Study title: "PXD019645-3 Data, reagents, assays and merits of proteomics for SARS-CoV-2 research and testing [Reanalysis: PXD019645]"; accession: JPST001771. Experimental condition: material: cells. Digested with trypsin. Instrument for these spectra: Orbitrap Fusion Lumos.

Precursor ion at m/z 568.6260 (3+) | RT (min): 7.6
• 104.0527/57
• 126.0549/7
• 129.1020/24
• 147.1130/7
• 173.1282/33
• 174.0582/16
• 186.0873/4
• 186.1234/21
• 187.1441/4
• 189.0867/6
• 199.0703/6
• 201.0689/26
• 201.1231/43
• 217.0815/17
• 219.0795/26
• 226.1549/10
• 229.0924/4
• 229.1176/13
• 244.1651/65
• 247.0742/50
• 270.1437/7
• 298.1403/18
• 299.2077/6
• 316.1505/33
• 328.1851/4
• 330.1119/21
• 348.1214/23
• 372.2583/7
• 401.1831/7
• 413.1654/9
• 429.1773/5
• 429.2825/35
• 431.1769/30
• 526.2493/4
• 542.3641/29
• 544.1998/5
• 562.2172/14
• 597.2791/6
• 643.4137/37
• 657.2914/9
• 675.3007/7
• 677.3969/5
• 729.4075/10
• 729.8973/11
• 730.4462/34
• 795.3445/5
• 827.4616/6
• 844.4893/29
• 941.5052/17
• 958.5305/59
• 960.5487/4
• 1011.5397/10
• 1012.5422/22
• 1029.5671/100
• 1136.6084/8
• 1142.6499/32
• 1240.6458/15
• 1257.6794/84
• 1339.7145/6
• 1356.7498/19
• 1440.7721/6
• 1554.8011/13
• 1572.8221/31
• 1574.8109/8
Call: MDTVDIANNSTLGKPK [99%]
Calculated monoisotopic mass: 1702.8560 Da | Bond coverage: 15 of 15 | Measured neutral mass: 1702.856 Da | Order not fixed by the main ion series: none
Matched peaks: 1029.5671 y10, 1257.6794 y12, 244.1651 y2, 958.5305 y9, 104.0527 Imm-M, 247.0742 b2, 201.1231 int TV, 643.4137 y6, 429.2825 y4, 730.4462 y7, 173.1282 int TV-CO, 316.1505 int DTV, 1142.6499 y11, 1572.8221 y15, 431.1769 int DTVD, 844.4893 y8, 542.3641 y5, 219.0795 a2, 129.1020 y1-H2O, 348.1214 b3, 1012.5422 y10-NH3, 330.1119 b3-H2O, 186.1234 int GK, 1356.7498 y13, 298.1403 int DTV-H2O, 941.5052 y9-NH3, 217.0815 int DT, 1240.6458 y12-NH3, 562.2172 b5, 229.1176 int DI, 1554.8011 y15-H2O, 226.1549 y2-H2O, 729.4075 y14++, 657.2914 b6-H2O, 372.2583 y3, 675.3007 b6, 147.1130 y1, 189.0867 int ST, 199.0703 int DT-H2O, 299.2077 int LGK, 827.4616 y8-NH3, 1440.7721 y14-NH3, 1339.7145 y13-NH3, 429.1773 b4-H2O, 229.0924 int NN, 186.0873 int AN, 328.1851 int VDI